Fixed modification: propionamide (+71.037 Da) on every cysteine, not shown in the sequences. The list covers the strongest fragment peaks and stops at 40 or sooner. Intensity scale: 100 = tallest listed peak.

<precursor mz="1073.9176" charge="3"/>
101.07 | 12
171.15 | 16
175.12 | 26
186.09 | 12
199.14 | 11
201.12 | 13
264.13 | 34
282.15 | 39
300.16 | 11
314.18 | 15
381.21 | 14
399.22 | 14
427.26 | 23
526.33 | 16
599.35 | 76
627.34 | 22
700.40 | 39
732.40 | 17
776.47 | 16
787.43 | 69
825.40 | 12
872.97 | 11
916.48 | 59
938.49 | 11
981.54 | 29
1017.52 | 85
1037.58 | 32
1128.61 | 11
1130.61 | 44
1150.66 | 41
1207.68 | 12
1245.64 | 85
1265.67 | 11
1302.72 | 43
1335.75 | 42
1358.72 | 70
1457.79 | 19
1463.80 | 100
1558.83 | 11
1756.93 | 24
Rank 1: VVDLVIHGGFLGQQPTTVIDLTESTPEVVR
Reliability: confident
Formula: C144H235N37O46; Calculated monoisotopic mass: 3218.7187 Da; Precursor mass error: +3.8 ppm; Matched intensity: 85%; Bonds covered: 20 of 29; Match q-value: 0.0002; Precursor neutral mass: 3218.731 Da
Annotated peaks:
m/z 101.07: imm Q
m/z 171.15: a_2
m/z 175.12: y_1
m/z 186.09: internal GQ
m/z 199.14: b_2
m/z 201.12: internal TV
m/z 282.15: internal PTT-18
m/z 300.16: internal PTT
m/z 427.26: b_4
m/z 526.33: b_5
m/z 599.35: y_5
m/z 627.34: internal PTTVID
m/z 700.40: y_6
m/z 732.40: b_14(2+)
m/z 776.47: b_7
m/z 787.43: y_7
m/z 872.97: b_17-18(2+)
m/z 916.48: y_8
m/z 1017.52: y_9
m/z 1037.58: b_10
m/z 1130.61: y_10
m/z 1150.66: b_11
m/z 1207.68: b_12
m/z 1245.64: y_11
m/z 1335.75: b_13
m/z 1358.72: y_12
m/z 1457.79: y_13
m/z 1463.80: b_14
m/z 1558.83: y_14
m/z 1756.93: y_16

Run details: The proteins were cleaved with trypsin. The instrument in this experiment was Q Exactive.